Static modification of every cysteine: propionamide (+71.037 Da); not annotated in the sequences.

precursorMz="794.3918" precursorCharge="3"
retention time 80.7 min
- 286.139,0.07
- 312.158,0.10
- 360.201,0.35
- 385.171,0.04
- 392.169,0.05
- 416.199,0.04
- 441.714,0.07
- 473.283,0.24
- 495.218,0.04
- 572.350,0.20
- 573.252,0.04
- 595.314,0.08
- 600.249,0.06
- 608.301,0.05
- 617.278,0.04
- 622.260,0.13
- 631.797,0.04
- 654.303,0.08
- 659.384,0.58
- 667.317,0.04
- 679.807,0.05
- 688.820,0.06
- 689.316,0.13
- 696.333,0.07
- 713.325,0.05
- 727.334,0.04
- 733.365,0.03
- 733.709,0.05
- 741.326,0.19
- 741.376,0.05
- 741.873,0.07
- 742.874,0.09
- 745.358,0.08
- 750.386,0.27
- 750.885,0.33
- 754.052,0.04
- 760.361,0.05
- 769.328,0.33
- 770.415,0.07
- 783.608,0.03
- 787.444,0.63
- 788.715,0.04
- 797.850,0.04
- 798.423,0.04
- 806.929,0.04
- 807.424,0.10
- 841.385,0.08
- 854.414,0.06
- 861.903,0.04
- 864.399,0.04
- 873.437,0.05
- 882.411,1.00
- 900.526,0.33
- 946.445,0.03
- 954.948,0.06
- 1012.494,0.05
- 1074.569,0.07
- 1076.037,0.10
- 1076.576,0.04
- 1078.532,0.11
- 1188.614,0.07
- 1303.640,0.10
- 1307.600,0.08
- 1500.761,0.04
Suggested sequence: AHSNPDFLPVDNCLQSVLGQR
Estimated confidence: secure
Modified residues: only the fixed ones | Molecular formula: C102H161N31O33S | Precursor error: -2.4 ppm | Explained intensity: 79% | Bond coverage: 12 of 20 | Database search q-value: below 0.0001 | Taxon: Homo sapiens | Precursor neutral mass: 2380.154 Da | Order not shown by the fragments: A1-D6, P9-V10, G19-R21
Peak labels: 312.158 -> internal PVD, 360.201 -> y3, 385.171 -> b7^2+, 392.169 -> b4-H2O, 416.199 -> internal CLQ, 441.714 -> b8^2+, 473.283 -> y4, 572.350 -> y5, 600.249 -> internal PVDNC, 622.260 -> b6, 654.303 -> b12^2+, 659.384 -> y6, 713.325 -> internal PVDNCL, 741.326 -> b13^2+, 741.376 -> y13-H2O^2+, 741.873 -> y13-NH3^2+, 750.386 -> y13^2+, 750.885 -> y13^2+ isotope, 769.328 -> b7, 770.415 -> y7-NH3, 787.444 -> y7, 788.715 -> precursor-NH3^3+, 798.423 -> y14-NH3^2+, 806.929 -> y14^2+, 854.414 -> a8, 861.903 -> b15^2+, 864.399 -> b8-H2O, 882.411 -> b8, 900.526 -> y8, 946.445 -> b17-NH3^2+, 954.948 -> b17^2+, 1074.569 -> y9, 1078.532 -> b10, 1188.614 -> y10, 1303.640 -> y11, 1307.600 -> b12

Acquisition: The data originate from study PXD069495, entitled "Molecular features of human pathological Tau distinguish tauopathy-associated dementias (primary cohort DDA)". The origin of the sample is Homo sapiens. Conditions of this sample: material: cerebral cortex; clinical group: chronic traumatic encephalopathy; extract: sarkosyl-insoluble fraction. Digestion was done with trypsin. Data acquired on timsTOF Pro.